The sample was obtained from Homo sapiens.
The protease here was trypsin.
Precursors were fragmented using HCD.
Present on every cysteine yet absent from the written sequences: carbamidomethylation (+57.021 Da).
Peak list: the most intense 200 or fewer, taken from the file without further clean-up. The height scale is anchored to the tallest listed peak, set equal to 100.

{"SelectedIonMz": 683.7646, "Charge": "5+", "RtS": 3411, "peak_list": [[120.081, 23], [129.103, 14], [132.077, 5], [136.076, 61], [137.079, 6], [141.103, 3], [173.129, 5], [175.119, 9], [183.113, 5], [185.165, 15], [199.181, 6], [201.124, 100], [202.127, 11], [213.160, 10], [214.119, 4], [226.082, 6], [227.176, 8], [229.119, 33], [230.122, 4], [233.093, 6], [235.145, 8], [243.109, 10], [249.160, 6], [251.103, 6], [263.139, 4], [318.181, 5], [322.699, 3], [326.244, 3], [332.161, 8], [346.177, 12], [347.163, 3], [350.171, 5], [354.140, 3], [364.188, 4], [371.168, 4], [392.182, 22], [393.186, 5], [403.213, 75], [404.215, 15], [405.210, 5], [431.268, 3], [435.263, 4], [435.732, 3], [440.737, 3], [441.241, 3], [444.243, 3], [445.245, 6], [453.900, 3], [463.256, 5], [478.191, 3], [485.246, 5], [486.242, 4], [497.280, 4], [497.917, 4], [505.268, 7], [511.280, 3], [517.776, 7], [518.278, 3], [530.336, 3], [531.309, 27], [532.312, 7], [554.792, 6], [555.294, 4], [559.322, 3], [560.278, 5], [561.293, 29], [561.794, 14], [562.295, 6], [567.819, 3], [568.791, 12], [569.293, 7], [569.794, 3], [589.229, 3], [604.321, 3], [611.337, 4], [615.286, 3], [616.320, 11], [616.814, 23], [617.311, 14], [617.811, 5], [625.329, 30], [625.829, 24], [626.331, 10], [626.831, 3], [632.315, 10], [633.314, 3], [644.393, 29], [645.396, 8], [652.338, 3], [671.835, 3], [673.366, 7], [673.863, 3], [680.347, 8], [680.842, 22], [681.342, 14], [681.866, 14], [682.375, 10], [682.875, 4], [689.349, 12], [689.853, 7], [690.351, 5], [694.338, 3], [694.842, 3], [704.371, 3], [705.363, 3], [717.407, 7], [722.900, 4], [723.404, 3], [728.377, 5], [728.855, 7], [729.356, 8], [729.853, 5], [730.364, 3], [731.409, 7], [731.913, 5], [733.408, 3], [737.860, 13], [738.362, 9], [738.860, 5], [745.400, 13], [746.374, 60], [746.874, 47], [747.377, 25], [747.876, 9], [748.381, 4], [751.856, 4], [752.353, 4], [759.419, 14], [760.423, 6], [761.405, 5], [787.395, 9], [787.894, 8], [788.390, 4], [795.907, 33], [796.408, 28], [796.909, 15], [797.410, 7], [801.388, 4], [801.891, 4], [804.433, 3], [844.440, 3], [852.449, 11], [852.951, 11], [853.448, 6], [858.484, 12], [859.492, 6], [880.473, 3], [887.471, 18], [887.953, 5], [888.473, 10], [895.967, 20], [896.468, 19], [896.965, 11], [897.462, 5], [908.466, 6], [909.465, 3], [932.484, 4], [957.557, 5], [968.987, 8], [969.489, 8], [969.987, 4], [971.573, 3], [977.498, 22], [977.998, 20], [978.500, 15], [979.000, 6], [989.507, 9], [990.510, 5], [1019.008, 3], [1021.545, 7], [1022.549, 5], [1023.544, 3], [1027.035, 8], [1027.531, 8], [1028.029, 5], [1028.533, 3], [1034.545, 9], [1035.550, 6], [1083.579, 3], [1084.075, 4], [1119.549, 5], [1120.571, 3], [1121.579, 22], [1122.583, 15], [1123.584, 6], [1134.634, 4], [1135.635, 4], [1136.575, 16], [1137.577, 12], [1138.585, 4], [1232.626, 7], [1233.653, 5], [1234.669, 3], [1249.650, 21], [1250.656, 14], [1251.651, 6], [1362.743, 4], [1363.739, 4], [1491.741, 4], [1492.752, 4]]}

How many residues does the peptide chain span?
Residue count: 29.

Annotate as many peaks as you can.
a(2): 201.124
y(3): 403.213
immonium Y: 136.076
y(12)(2+): 746.374
y(12)(2+) iso1: 746.874
b(2): 229.119
y(13)(2+): 795.907
b(11)(2+): 625.329
y(5): 644.393
y(9)(2+): 561.293
y(13)(2+) iso1: 796.408
y(4): 531.309
y(12)(2+) iso2: 747.377
b(11)(2+) iso1: 625.829
b(11)-NH3(2+): 616.814
immonium F: 120.081
y(16)(2+): 977.498
y(9): 1121.579
b(3): 392.182
y(11)-NH3(2+): 680.842
b(11): 1249.650
y(16)(2+) iso1: 977.998
y(15)(2+): 895.967
y(15)(2+) iso1: 896.468
y(7): 887.471
b(10): 1136.575
y(9) iso1: 1122.583
y(16)(2+) iso2: 978.500
y(13)(2+) iso2: 796.909
int(LV-CO): 185.165
y(3) iso1: 404.215
b(11) iso1: 1250.656
y(9)(2+) iso1: 561.794
y(6): 759.419
y(11)-NH3(2+) iso1: 681.342
b(11)-NH3(2+) iso1: 617.311
y(12)-NH3(2+): 737.860
y(11)(2+): 689.349
b(10)(2+): 568.791
b(10) iso1: 1137.577
y(14)(2+): 852.449
y(15)(2+) iso2: 896.965
a(2) iso1: 202.127
y(14)(2+) iso1: 852.951
b(11)(2+) iso2: 626.331
int(NQ): 243.109
int(LV): 213.160
y(7) iso1: 888.473
y(12)(2+) iso3: 747.876
y(1): 175.119
b(9): 989.507
y(8): 1034.545
b(7)-NH3: 787.395
y(12)-NH3(2+) iso1: 738.362
y(5) iso1: 645.396
y(17)(2+) iso1: 1027.531
int(VY-CO): 235.145
int(VYS-H2O): 332.161
int(IL): 227.176
y(16)-NH3(2+) iso1: 969.489
y(17)(2+): 1027.035
y(16)-NH3(2+): 968.987
b(4): 505.268
b(13)(2+): 731.409
y(11)(2+) iso1: 689.853
y(13)(2+) iso3: 797.410
b(10)(2+) iso1: 569.293
b(12)-NH3(2+): 673.366
y(4) iso1: 532.312
y(8)(2+): 517.776
b(11)-NH3: 1232.626
int(IL-CO): 199.181
int(YS): 251.103
y(8) iso1: 1035.550
y(9) iso2: 1123.584
int(YS-H2O): 233.093
y(16)(2+) iso3: 979.000
immonium Y iso1: 137.079
y(9)(2+) iso2: 562.295
y(14)(2+) iso2: 853.448
y(6) iso1: 760.423
b(11) iso2: 1251.651
b(10)-NH3(2+): 560.278
y(21)-NH3(2+): 1233.653
y(12)-NH3(2+) iso2: 738.860
b(11)-NH3(2+) iso2: 617.811
b(3) iso1: 393.186
b(9) iso1: 990.510
int(GFI): 318.181
y(15)(2+) iso3: 897.462
int(LVYS): 463.256
int(VYS): 350.171
y(17)(2+) iso2: 1028.029
b(10)-NH3: 1119.549
b(13)(2+) iso1: 731.913
y(11)(2+) iso2: 690.351
y(12): 1491.741
int(NQQ): 371.168
a(3): 364.188
y(12) iso1: 1492.752
b(12): 1362.743
y(16)-NH3(2+) iso2: 969.987
y(12)(3+): 497.917
b(10) iso2: 1138.585
int(VY): 263.139
b(8): 932.484
int(VN): 214.119
b(13)-NH3(2+): 722.900
b(12) iso1: 1363.739
b(2) iso1: 230.122
b(19)(2+) iso1: 1084.075
y(7)(2+): 444.243
y(7)-NH3(2+): 435.732
int(ILV): 326.244
y(17)(2+) iso3: 1028.533
y(5)(2+): 322.699
y(8)(2+) iso1: 518.278
int(GFIL): 431.268
b(7): 804.433
b(19)(2+): 1083.579
b(12)-NH3(2+) iso1: 673.863
b(13)-NH3(2+) iso1: 723.404
b(11)(2+) iso3: 626.831
b(10)(2+) iso2: 569.794
int(SFQD): 478.191

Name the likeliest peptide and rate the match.
DLYIKNGQGFILVYSLVNQQSFQDIKPMR
ID confidence: very high, 99%
Alternatives: none found

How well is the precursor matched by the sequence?
The error is +1.8 ppm, given a calculated m/z of 683.7634.